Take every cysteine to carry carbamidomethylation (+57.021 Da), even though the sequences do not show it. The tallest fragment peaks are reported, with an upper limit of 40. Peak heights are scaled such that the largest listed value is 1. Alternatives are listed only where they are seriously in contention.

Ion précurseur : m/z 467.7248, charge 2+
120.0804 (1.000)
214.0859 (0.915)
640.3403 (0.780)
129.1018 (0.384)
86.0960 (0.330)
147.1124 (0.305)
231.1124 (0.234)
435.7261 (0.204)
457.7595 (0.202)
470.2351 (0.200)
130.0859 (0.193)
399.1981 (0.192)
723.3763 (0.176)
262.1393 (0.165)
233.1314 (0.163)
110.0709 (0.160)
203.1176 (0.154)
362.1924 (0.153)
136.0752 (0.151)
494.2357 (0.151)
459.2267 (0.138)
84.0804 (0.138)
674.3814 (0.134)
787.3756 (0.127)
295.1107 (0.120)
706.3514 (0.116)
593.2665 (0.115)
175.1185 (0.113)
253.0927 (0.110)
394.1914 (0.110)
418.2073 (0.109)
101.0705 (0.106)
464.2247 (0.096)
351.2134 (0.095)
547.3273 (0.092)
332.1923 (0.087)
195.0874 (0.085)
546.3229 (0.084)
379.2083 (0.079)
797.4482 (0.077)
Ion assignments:
- 120.0804: immonium F
- 640.3403: y6+
- 129.1018: y1-H2O+
- 86.0960: immonium L/I
- 147.1124: y1+
- 231.1124: b2-CH4SO+
- 435.7261: parent-CH4SO++
- 470.2351: y4+
- 130.0859: y1-NH3+
- 399.1981: y3+
- 723.3763: y7-CH4SO+
- 262.1393: y2+
- 110.0709: immonium H
- 362.1924: y7-CH4SO++
- 84.0804: immonium K-NH3
- 787.3756: y7+
- 295.1107: b2+
- 253.0927: int HD
- 394.1914: y7++
- 379.2083: int GLAH
Assignment: FM(+15.99)GLAHDK (99%)
Mods: oxidation on M2
Formula: C41H63N11O12S
Calculated mass: 933.4378 Da
Precursor mass error: -3.0 ppm
Backbone bonds with an ion: 6 of 7
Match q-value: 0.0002

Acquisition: In terms of species, the sample is from Prevotella intermedia ATCC 25611 = DSM 20706. Recorded for this sample: strain: ATCC 25611. Enzyme used for proteolysis: trypsin. Data acquired on Orbitrap Fusion Lumos.